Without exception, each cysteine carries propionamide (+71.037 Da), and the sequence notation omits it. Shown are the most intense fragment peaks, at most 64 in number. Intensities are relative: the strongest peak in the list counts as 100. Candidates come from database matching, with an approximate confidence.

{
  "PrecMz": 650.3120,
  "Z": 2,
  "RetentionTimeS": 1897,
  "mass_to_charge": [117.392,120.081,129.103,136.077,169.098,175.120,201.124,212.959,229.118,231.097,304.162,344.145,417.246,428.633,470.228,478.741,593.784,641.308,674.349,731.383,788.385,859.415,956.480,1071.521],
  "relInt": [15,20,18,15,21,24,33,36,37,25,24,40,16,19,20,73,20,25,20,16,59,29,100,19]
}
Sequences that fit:
- LDDPANQEIER	0.99
Chemical formula: C53H86N16O22
Calculated mass: 1298.6103 Da
Explained intensity: 74%
Cleavages seen: 8 of 10
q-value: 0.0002
From protein: Aconitate hydratase, mitochondrial (ACO2, P20004)
Organism: Bos taurus
Measured neutral mass: 1298.609 Da
Cleavage: one end was not made by the enzyme
Order not shown by the fragments: L1-D2, Q7-E8
Identified fragments: 169.098 = int(PA) | 175.120 = y(1) | 201.124 = a(2) | 229.118 = b(2) | 304.162 = y(2) | 344.145 = b(3) | 417.246 = y(3) | 470.228 = y(8)-NH3^2 | 478.741 = y(8)^2 | 641.308 = precursor-H2O^2 | 674.349 = y(5) | 788.385 = y(6) | 859.415 = y(7) | 956.480 = y(8) | 1071.521 = y(9)

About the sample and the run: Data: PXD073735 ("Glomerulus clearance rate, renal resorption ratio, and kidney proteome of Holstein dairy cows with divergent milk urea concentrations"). The sample is from Bos taurus. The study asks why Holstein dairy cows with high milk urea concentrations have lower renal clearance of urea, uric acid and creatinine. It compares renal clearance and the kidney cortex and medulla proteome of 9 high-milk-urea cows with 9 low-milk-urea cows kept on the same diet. Experimental condition: strain: German Holstein; material: kidney cortex and medulla; medium: total mixed ration, 15% crude protein. The peptides come from proteins digested with trypsin. Run on Q Exactive HF.